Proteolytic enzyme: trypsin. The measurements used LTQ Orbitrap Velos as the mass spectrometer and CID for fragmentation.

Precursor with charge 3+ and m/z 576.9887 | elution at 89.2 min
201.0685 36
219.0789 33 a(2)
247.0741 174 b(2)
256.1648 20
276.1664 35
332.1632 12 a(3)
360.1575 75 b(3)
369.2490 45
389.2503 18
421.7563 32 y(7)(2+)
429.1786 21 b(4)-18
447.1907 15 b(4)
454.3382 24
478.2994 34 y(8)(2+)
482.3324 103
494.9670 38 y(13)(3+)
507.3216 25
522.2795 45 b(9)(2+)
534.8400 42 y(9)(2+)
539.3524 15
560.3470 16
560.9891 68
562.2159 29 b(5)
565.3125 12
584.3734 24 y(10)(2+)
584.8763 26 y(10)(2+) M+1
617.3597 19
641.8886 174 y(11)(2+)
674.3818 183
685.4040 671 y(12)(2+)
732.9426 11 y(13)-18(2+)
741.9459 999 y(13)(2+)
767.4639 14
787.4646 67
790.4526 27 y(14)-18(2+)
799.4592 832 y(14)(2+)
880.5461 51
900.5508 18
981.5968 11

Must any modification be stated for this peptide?
No, none to report.

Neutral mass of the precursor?
First m/z − 1.00728, then × 3: 1727.944 Da.

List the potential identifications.
MDISDVLIRPILSEK
Certainty: secure